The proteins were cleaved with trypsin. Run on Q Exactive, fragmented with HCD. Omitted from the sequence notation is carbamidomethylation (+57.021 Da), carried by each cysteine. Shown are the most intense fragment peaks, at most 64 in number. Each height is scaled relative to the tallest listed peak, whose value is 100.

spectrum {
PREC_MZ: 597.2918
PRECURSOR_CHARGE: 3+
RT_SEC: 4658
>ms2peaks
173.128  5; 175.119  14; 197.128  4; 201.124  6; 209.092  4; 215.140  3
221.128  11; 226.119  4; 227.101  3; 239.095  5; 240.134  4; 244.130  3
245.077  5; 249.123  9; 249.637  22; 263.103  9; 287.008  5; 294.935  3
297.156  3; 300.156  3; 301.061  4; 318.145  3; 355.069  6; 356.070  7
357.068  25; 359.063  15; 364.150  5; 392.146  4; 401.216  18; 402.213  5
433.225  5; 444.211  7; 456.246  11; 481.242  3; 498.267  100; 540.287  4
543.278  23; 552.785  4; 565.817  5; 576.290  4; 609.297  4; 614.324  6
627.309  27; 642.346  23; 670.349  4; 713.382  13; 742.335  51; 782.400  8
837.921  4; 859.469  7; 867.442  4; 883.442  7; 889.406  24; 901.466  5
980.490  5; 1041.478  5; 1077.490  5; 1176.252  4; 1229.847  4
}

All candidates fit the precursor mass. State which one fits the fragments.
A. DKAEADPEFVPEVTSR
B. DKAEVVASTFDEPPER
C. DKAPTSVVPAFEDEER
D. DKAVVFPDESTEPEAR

Chosen: B (DKAEVVASTFDEPPER).

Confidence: high
Interpreted peaks: y1 175.12, y3 401.22, y4 498.27, y4(2+) 249.64, y5 627.31, y6 742.34, y7 889.41, y9 1077.49, y15(2+) 837.92, b2 244.13, b4 444.21, b5 543.28, b6 642.35, b7 713.38, b9 901.47, y4-NH3 481.24, y5-H2O 609.30, b2-H2O 226.12, b2-NH3 227.10, b3-H2O 297.16, b8-H2O 782.40, internal TF-CO 221.13, internal DE 245.08, internal TF 249.12, internal FD 263.10, internal AEV 300.16, internal TFD 364.15, internal FDE 392.15